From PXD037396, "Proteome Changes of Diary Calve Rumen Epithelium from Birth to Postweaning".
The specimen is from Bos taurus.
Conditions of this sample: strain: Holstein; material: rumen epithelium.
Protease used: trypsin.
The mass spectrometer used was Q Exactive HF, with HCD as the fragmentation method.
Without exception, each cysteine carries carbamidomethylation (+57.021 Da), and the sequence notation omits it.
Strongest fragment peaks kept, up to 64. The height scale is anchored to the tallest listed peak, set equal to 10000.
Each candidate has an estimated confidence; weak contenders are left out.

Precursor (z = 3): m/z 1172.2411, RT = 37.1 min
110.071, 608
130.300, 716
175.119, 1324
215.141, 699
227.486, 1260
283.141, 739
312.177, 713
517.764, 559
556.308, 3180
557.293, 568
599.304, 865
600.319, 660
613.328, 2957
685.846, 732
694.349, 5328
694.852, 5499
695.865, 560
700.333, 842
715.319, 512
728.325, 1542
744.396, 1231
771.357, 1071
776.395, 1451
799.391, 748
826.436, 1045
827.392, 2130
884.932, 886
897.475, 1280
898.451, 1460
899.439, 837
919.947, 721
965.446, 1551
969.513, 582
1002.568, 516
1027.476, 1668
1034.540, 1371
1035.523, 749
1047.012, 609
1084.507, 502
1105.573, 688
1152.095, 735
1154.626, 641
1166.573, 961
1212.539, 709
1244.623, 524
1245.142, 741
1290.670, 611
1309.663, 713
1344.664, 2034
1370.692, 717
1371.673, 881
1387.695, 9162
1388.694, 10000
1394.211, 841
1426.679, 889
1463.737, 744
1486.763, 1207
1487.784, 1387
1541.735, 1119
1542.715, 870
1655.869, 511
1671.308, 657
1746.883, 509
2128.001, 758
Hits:
  IESSSSHVAEGQTLDLN(+0.98)CVVPGQAHAQVTWHR (0.60)
  IESSSSHVAEGQTLDLNCVVPGQ(+0.98)AHAQVTWHR (0.15)
  something else (0.25)
The site of the modification is ambiguous.
Measured neutral mass: 3513.701 Da
Interpreted peaks (top candidate): immonium H (110.071), y1 (175.119), a2 (215.141), PGQ internal (283.141), y2 (312.177), y8++ (517.764), y4 (599.304), y12-NH3++ (685.846), y12++ (694.349), y12++ 13C (694.852), a7 (700.333), b7 (728.325), b15++ (771.357), y6 (826.436), b8 (827.392), y7 (897.475), b18++ (965.446), b10 (1027.476), y8 (1034.540), b11 (1084.507), y9 (1105.573), y20++ (1152.095), p-NH3+++ (1166.573), b12 (1212.539), y22++ (1244.623), y11 (1290.670), y24++ (1344.664), y12-NH3 (1370.692), y12 (1387.695), y12 13C (1388.694), y25++ (1394.211), b14 (1426.679), y13 (1486.763), b15 (1541.735), b20 (2128.001)